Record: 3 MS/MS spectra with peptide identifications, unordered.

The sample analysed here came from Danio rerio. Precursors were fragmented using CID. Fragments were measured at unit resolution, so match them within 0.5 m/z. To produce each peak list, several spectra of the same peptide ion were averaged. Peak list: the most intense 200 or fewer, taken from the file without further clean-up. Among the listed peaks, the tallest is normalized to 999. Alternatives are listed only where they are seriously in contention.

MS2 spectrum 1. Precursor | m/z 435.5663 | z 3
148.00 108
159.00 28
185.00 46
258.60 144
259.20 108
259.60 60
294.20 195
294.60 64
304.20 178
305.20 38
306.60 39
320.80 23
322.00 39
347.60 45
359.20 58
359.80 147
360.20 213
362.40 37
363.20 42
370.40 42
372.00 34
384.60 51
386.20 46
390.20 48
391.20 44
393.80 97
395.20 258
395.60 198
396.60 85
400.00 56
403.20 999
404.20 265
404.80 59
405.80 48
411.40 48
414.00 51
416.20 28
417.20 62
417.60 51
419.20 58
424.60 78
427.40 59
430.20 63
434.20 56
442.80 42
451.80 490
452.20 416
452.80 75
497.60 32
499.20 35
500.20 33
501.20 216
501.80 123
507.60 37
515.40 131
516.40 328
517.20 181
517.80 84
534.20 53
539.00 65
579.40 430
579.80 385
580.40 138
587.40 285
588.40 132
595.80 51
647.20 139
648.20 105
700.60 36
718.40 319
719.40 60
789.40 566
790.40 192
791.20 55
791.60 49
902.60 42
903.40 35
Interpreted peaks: 403.20 -> y3 or y7^2, 789.40 -> b8, 451.80 -> b9^2, 579.40 -> b11^2, 516.40 -> y4, 718.40 -> b7, 587.40 -> y5, 395.20 -> b8^2, 501.20 -> b10^2, 294.20 -> y5^2, 790.40 -> b8 M+1, 304.20 -> y2, 359.80 -> b7^2, 258.60 -> y4^2, 647.20 -> b6, 588.40 -> y5 M+1, 148.00 -> y1, 719.40 -> b7 M+1, 902.60 -> b9
Possible sequences:
1. IGAEEFAALVRE [high, 99%]
Stretches of unproven order: I1-F6

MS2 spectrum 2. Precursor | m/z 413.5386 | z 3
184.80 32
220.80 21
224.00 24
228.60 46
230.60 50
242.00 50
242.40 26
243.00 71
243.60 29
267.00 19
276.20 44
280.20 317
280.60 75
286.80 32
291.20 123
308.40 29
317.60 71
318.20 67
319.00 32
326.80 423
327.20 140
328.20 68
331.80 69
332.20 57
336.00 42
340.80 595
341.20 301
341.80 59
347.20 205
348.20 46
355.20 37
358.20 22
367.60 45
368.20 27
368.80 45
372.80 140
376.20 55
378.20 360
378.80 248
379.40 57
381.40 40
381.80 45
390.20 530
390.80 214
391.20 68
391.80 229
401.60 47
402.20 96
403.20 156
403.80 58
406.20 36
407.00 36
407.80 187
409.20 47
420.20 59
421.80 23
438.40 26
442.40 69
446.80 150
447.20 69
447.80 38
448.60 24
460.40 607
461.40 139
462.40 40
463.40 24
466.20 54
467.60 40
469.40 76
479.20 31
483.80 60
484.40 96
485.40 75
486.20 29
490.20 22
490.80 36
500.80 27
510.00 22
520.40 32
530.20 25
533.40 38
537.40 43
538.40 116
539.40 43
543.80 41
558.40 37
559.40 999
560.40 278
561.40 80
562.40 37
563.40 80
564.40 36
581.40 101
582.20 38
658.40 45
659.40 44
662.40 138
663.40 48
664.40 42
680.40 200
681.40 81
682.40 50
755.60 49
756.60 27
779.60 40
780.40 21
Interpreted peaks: 559.40 -> b5, 460.40 -> b4, 340.80 -> y6^2, 390.20 -> y7^2, 280.20 -> b5^2, 560.40 -> b5 M+1, 347.20 -> y3, 680.40 -> y6, 407.80 -> p-H2O^3, 403.20 -> b7^2, 446.80 -> b8^2, 327.20 -> b3-H2O, 461.40 -> b4 M+1, 291.20 -> y5^2, 581.40 -> y5, 681.40 -> y6 M+1, 563.40 -> y5-H2O, 658.40 -> b6, 276.20 -> y2, 779.60 -> y7, 564.40 -> y5-H2O M+1, 780.40 -> y7 M+1
Possible sequences:
1. QDTDVVFSATR [high, 99%]
Stretches of unproven order: Q1-D4, T10-R11

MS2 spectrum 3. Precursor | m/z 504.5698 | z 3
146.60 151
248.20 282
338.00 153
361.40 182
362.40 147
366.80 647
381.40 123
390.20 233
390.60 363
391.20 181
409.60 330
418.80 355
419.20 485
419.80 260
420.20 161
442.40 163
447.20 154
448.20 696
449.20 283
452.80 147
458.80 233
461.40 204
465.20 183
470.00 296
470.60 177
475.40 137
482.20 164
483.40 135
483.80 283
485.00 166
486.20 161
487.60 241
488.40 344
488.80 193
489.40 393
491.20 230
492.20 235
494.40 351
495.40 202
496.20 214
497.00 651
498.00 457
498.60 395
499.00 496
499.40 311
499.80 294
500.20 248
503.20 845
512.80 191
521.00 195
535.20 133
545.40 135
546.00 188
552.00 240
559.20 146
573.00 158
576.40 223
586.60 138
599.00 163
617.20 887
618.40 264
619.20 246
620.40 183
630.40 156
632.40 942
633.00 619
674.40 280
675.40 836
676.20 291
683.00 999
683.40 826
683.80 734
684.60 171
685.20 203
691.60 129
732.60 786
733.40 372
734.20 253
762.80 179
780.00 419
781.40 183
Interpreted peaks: 617.20 -> b6, 675.40 -> y5, 683.40 -> b12^2, 732.60 -> y6, 448.20 -> y7^2, 366.80 -> y6^2, 633.00 -> b11^2, 499.00 -> p-H2O^3, 419.20 -> b8^2, 489.40 -> y4, 733.40 -> y6 M+1, 390.60 -> b7^2, 483.80 -> y8^2, 248.20 -> y2, 576.40 -> b10^2, 361.40 -> y3
Possible sequences:
1. AQC[+57.0215]EGAYGWQITK [high, 99%]
Stretches of unproven order: A1-G5